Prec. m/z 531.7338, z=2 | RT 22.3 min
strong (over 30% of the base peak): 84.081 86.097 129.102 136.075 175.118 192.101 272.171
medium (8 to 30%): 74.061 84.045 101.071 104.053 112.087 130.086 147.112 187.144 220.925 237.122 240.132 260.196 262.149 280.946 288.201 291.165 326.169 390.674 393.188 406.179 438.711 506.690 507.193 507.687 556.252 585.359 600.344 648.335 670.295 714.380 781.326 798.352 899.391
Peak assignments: 74.061 = T immonium, 84.045 = Q-NH3 immonium, 101.071 = Q immonium, 104.053 = M immonium, 112.087 = R-NH3 immonium, 136.075 = Y immonium, 175.118 = y1, 237.122 = a2, 262.149 = y2, 390.674 = y6-H2O++, 393.188 = y3, 556.252 = y4, 670.295 = y5, 781.326 = y6-NH3, 798.352 = y6, 899.391 = y7
Assignment: YTQNYMSR
Estimated confidence: confident
Other candidates: none
Elemental formula: C45H67N13O15S; Monoisotopic mass: 1061.4600 Da; Share of listed intensity explained: 45%; Bonds covered: 7 of 7; Protein match: Membrane-bound lytic murein transglycosylase C (mltC, A0A0K2GB66); Species: Nitrospira moscoviensis; Measured neutral mass: 1061.453 Da; Order not shown by the fragments: none

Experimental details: Sample: Nitrospira moscoviensis. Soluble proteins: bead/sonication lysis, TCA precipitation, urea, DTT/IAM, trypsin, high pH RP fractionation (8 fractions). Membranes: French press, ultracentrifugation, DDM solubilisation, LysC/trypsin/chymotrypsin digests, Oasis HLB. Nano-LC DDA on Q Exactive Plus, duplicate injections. Conditions of this sample: run type: fraction series; strain: M-1; genome: NZ_CP011801.1; material: cells; medium: NOB mineral salts medium with nitrite; setting: membrane bioreactor, steady state; extract: soluble protein fraction, high pH reversed-phase fractionated; fraction: high pH fraction 3. The digesting enzyme was trypsin.